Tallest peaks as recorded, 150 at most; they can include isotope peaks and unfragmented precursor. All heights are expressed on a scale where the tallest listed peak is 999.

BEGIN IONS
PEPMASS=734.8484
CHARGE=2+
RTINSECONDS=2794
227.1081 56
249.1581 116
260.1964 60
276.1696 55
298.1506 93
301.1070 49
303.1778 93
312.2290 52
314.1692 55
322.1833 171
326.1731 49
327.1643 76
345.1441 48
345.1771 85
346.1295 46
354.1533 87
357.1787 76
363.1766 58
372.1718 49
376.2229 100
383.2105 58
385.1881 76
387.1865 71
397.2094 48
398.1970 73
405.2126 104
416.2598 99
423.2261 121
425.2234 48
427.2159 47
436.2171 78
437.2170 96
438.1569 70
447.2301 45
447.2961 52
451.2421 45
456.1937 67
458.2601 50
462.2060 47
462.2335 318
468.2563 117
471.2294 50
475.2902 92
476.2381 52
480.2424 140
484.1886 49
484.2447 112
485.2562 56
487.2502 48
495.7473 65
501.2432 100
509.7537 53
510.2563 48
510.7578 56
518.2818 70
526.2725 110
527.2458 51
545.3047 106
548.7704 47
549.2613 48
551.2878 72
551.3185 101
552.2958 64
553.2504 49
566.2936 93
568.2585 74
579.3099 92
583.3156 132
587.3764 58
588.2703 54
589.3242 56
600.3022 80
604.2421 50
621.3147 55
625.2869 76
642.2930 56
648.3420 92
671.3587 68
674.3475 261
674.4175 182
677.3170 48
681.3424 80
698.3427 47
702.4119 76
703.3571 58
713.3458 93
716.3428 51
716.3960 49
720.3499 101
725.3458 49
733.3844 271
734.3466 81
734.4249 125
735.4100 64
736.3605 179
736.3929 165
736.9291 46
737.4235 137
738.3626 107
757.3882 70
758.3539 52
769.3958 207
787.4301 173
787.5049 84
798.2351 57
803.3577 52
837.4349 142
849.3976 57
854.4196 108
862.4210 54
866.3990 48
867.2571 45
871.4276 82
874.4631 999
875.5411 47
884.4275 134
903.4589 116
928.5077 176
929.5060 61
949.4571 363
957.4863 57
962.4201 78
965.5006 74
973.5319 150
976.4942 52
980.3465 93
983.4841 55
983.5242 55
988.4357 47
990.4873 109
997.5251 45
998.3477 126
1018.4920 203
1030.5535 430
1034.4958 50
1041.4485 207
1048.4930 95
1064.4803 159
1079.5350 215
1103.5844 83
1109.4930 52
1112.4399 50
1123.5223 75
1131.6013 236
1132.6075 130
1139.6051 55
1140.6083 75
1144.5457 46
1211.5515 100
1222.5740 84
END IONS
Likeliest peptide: YIQDPNAVMDFR, fairly confident, 85%; alternatively none of these, doubtful, 15%
Mods: none | Chemical formula: C65H97N17O20S | Precursor error: +0.4 ppm | Cleavages seen: 6 of 11 | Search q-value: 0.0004 | Measured neutral mass: 1467.682 Da
Matched peaks: 322.1833 y2 +FR | 437.2170 y3 +D | 568.2585 y4 +M | 738.3626 y6 +AV | 949.4571 y8 +PN | 1064.4803 y9 +D | 405.2126 b3 +YIQ | 720.3499 y6-H2O | 588.2703 y10-NH3²⁺ | 884.4275 b8-NH3 | 249.1581 a2

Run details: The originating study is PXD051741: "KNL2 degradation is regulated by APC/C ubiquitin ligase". Sampled organism(s): Arabidopsis thaliana. Sample details: extract: IgG bead affinity purification, in-gel tryptic digest. The protein sample was treated with trypsin for digestion. The spectra were recorded on maXis.